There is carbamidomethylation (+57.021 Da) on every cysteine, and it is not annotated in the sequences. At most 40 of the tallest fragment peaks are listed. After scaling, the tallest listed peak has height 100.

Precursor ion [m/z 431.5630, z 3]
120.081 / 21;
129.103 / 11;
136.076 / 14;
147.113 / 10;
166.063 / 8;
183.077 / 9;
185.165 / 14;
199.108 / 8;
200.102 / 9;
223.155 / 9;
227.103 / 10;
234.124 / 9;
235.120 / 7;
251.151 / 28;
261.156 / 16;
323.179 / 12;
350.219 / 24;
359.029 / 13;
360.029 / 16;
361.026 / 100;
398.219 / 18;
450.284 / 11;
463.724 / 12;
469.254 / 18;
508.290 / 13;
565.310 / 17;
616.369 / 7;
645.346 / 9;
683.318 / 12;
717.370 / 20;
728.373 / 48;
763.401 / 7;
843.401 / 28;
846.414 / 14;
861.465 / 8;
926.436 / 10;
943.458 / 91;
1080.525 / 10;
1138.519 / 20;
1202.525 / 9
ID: VLHPETFAHNK
ID confidence: 99%
Molecular formula: C59H89N17O16 | Monoisotopic mass: 1291.6673 Da | Mass error: -0.1 ppm | Matched intensity: 41% | Bond coverage: 8 of 10 | Neutral mass: 1291.667 Da | Residues the ladder does not order: V1-L2, T6-F7
Marked peaks: 120.08 [immonium F] | 129.10 [y1-H2O] | 147.11 [y1] | 185.17 [a2] | 261.16 [y2] | 350.22 [b3] | 398.22 [y3] | 463.72 [y8-NH3^2] | 469.25 [y4] | 683.32 [int. PETFAH] | 717.37 [y6] | 846.41 [y7] | 926.44 [y8-NH3] | 943.46 [y8] | 1080.53 [y9]

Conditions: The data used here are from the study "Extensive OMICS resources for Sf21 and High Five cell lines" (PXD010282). The study's record names Spodoptera frugiperda and Trichoplusia ni. Recorded for this sample: strain: High Five; material: cells; extract: tryptic peptides, high pH reversed-phase prefractionated; method: MaxQuant Andromeda peak list, HCD FTMS. Proteins were cut into peptides with trypsin. Multiply charged fragments may be listed at their singly charged m/z, since the data were charge-deconvoluted.